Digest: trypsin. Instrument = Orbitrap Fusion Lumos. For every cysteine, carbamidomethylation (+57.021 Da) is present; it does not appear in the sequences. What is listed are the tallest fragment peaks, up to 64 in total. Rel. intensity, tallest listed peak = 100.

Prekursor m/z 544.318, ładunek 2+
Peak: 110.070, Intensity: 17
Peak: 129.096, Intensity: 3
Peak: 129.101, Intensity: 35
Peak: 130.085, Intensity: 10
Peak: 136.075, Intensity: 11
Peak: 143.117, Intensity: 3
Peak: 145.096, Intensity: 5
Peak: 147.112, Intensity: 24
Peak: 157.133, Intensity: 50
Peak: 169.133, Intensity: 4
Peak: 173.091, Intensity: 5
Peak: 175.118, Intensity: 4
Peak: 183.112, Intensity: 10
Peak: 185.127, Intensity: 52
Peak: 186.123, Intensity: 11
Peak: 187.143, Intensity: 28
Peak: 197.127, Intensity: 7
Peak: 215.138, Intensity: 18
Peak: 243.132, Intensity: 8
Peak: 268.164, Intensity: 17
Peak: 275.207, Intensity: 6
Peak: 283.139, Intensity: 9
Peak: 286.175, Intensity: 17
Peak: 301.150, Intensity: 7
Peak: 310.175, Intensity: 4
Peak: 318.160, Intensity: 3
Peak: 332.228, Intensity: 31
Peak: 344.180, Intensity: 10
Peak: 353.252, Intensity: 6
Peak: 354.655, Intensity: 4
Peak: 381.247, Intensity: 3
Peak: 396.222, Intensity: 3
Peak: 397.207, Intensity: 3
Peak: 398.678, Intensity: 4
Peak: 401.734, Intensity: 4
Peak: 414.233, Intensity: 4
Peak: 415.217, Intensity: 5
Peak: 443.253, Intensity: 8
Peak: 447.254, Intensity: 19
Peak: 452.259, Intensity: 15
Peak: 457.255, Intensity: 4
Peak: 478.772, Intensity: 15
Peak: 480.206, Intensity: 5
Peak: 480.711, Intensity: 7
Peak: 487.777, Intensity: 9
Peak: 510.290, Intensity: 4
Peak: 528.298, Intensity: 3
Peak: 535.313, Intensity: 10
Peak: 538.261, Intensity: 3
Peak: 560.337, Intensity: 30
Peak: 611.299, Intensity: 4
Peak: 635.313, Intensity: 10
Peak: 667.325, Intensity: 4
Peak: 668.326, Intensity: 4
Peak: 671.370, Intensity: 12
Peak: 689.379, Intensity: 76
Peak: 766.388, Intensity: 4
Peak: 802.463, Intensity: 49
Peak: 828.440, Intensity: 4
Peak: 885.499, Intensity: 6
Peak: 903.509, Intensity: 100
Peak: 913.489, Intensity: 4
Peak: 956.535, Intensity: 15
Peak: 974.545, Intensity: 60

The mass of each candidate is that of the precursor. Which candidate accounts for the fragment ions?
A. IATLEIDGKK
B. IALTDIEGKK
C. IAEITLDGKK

(A)
Count of matched b and y ions: 15 for A, 9 for B and 11 for C.

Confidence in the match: confident, 99%
Peak labels: 903.509 (y8) | 689.379 (y6) | 974.545 (y9) | 185.127 (b2) | 157.133 (a2) | 802.463 (y7) | 129.101 (y1-H2O) | 332.228 (y3) | 560.337 (y5) | 187.143 (int TL-CO) | 147.112 (y1) | 447.254 (y4) | 215.138 (int TL) | 286.175 (b3) | 268.164 (b3-H2O) | 452.259 (y8++) | 956.535 (y9-H2O) | 478.772 (y9-H2O++) | 671.370 (y6-H2O) | 186.123 (int GK) | 344.180 (int TLE) | 535.313 (precursor-H2O++) | 130.085 (y1-NH3) | 487.777 (y9++) | 443.253 (y8-H2O++) | 243.132 (int LE) | 301.150 (int DGK) | 197.127 (int TL-H2O) | 885.499 (y8-H2O) | 275.207 (y2) | 415.217 (int ATLE) | 173.091 (int AT) | 145.096 (int AT-CO) | 414.233 (int IDGK) | 401.734 (y7++) | 510.290 (b5-H2O) | 381.247 (b4-H2O) | 528.298 (b5)